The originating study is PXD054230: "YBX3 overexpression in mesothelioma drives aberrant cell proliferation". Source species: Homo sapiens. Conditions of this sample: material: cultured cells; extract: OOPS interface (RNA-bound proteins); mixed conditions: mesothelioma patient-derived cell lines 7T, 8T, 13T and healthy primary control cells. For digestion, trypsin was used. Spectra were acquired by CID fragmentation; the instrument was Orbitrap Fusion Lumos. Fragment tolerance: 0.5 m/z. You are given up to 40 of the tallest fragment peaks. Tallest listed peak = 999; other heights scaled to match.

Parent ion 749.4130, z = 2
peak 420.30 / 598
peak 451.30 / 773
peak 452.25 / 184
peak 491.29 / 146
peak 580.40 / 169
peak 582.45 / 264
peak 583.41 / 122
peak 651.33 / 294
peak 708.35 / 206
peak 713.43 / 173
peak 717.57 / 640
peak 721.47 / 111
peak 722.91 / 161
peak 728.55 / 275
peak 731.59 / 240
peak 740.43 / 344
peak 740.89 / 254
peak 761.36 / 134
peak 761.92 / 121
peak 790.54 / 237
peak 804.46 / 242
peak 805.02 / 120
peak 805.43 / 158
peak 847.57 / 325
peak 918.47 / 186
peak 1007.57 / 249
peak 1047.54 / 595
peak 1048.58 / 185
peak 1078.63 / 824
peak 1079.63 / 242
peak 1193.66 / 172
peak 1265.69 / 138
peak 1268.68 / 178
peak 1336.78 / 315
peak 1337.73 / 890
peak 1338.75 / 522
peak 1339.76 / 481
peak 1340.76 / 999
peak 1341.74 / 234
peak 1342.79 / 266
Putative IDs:
  [TMTpro]-MQPEGAEK[TMTpro] [75%]
  [TMTpro]-DPQLC[Carbamidomethyl]EK[TMTpro] [10%]
More than one sequence is compatible with the scan.
Observed mass: 1496.811 Da
Matched peaks, taking the likeliest candidate: y1 451.30, y2 580.40, y3 651.33, y4 708.35, b4 790.54, b5 847.57, b6 918.47, b7 1047.54, precursor-H2O(2+) 740.43, y1 isotope 452.25, b7 isotope 1048.58